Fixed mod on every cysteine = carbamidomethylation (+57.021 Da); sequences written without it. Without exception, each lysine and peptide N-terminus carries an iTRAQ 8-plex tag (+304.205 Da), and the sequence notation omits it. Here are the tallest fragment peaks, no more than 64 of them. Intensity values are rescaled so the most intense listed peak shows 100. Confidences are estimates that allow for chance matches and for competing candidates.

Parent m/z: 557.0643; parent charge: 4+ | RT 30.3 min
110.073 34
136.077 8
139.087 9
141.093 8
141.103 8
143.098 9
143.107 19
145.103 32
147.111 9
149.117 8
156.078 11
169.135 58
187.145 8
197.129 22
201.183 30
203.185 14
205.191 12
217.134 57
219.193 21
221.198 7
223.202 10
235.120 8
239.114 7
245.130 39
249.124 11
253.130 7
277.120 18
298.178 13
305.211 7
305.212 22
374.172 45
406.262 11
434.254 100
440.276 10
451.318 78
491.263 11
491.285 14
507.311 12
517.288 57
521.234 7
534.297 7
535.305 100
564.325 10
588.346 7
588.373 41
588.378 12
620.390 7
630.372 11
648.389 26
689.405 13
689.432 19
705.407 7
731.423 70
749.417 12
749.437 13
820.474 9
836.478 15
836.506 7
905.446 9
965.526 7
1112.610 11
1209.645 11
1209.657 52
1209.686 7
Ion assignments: 451.32 y(1) | 588.38 y(2) | 689.43 y(3) | 836.51 y(4) | 965.53 y(5) | 1112.61 y(6) | 1209.66 y(7) | 564.33 y(12)^3 | 434.25 b(1) | 535.31 b(2) | 648.39 b(3) | 749.44 b(4) | 820.47 b(5) | 517.29 b(2)-18 | 630.37 b(3)-18 | 731.42 b(4)-18 | 406.26 a(1) | 507.31 a(2) | 620.39 a(3) | 169.14 int. PV-28 | 197.13 int. PV | 217.13 int. PF-28 | 239.11 int. TH | 245.13 int. PF | 249.12 int. FT | 277.12 int. FE | 374.17 int. PFE | 110.07 imm H | 305.21 cleaved tag
Candidate: ETITAPVPFEFTHK
Estimated confidence: 0.99
Lower-ranked matches: none close
PTMs: only the fixed ones | Formula: C90[13C]14H161N23[15N]2O28 | Monoisotopic mass: 2224.2353 Da | Error: -3.2 ppm | Cleavages seen: 12 of 13 | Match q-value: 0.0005 | Organism: Felis catus | Neutral mass: 2224.228 Da | Order not shown by the fragments: P6-V7

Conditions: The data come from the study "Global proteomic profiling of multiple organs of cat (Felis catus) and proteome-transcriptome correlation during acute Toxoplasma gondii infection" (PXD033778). Taxonomy: Felis catus. Recorded for this sample: time: 7 days post-infection. The protease used was trypsin. Instrument used: TripleTOF 5600.